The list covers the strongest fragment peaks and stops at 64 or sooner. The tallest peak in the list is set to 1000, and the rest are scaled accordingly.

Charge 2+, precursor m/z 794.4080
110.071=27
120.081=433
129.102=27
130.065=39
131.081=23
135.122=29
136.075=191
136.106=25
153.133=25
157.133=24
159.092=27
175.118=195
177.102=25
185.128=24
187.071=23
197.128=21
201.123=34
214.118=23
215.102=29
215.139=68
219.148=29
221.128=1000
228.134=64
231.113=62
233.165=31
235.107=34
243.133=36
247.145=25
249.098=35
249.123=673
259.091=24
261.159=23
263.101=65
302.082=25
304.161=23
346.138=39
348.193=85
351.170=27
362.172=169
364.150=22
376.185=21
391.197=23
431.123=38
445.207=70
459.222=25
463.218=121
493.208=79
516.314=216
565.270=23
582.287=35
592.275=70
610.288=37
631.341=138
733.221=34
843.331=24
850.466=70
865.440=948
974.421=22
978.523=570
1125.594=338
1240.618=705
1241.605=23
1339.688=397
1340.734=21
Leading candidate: TFVDFIAYDVLER (0.99)
Matched intensity: 87%
Backbone bonds with an ion: 9 of 12
Species: Homo sapiens
Neutral mass: 1586.801 Da
Peaks accounted for:
110.071=27 = n/a
120.081=433 = immonium F
129.102=27 = n/a
130.065=39 = n/a
131.081=23 = n/a
135.122=29 = n/a
136.075=191 = immonium Y
136.106=25 = n/a
153.133=25 = n/a
157.133=24 = int. IA-CO
159.092=27 = n/a
175.118=195 = y1
177.102=25 = n/a
185.128=24 = int. IA
187.071=23 = n/a
197.128=21 = n/a
201.123=34 = n/a
214.118=23 = n/a
215.102=29 = int. VD
215.139=68 = int. LE-CO
219.148=29 = int. FV-CO
221.128=1000 = a2
228.134=64 = n/a
231.113=62 = b2-H2O
233.165=31 = int. FI-CO
235.107=34 = int. AY
243.133=36 = int. LE
247.145=25 = int. FV
249.098=35 = n/a
249.123=673 = b2
259.091=24 = n/a
261.159=23 = int. FI
263.101=65 = int. DF
302.082=25 = n/a
304.161=23 = y2
346.138=39 = n/a
348.193=85 = b3
351.170=27 = n/a
362.172=169 = int. FVD
364.150=22 = n/a
376.185=21 = int. DFI
391.197=23 = n/a
431.123=38 = n/a
445.207=70 = b4-H2O
459.222=25 = n/a
463.218=121 = b4
493.208=79 = n/a
516.314=216 = y4
565.270=23 = n/a
582.287=35 = n/a
592.275=70 = b5-H2O
610.288=37 = b5
631.341=138 = y5
733.221=34 = n/a
843.331=24 = n/a
850.466=70 = n/a
865.440=948 = y7
974.421=22 = n/a
978.523=570 = y8
1125.594=338 = y9
1240.618=705 = y10
1241.605=23 = n/a
1339.688=397 = y11
1340.734=21 = n/a

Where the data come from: Sample source (organism): Homo sapiens. Lysis, acetone precipitation, two-step trypsin digestion; some samples high-pH fractionated; nano-LC (100 cm column, 3 h gradient) on Orbitrap, data-dependent HCD; MaxQuant SILAC (13C6 Arg/Lys) quantification. Conditions of this sample: strain: HCA2-hTert; material: primary fibroblasts; genotype: ATG7 knockout; treatment: heavy SILAC labeling (13C6 Arg, 13C6 Lys); time: 2 days of labeling; medium: SILAC MEM with 15% dialyzed FBS; setting: confluent quiescent culture. The peptide ions were fragmented by HCD.